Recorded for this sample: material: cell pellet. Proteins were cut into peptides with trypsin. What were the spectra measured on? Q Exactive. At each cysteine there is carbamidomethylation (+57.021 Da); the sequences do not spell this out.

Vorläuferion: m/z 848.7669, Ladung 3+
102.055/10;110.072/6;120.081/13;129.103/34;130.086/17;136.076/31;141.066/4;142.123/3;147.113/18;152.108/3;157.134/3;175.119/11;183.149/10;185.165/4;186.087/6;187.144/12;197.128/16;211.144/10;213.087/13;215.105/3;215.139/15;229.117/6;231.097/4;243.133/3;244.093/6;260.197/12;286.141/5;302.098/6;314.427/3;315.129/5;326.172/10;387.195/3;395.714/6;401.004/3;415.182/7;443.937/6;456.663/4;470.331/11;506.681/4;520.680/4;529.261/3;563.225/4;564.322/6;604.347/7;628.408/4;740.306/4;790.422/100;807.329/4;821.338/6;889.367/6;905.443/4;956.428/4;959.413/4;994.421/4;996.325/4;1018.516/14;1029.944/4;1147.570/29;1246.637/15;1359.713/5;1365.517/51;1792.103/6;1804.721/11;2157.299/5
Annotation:
175.119	y1
152.108	y2 2+
564.322	y4
790.422	y6
395.714	y6 2+
905.443	y7
1018.516	y8
1147.570	y9
1246.637	y10
1359.713	y11
215.139	b2
529.261	b5
387.195	y6-NH3 2+
197.128	b2-H2O
326.172	b3-H2O
187.144	a2
186.087	int(NA)
213.087	int(DP)
229.117	int(VE)
231.097	int(TE)
243.133	int(EL)
244.093	int(EN)
302.098	int(GDE)
315.129	int(ENA)
415.182	int(ELGD)
102.055	imm(E)
120.081	imm(F)
Interpretation: LTENAELGDELLVELDPENFKR (confidence 99%)
Modified residues: none
Calculated monoisotopic mass: 2543.2755 Da
Precursor mass error: +1.3 ppm
Bond coverage: 11 of 21
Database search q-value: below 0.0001
Protein match: Transcription termination/antitermination protein NusA (nusA, A0A0B7GWF1)
Protein positions: 81-102
Observed mass: 2543.279 Da
Residues the ladder does not order: L1-T2, E3-A5, E6-L11, P17-E18, N19-F20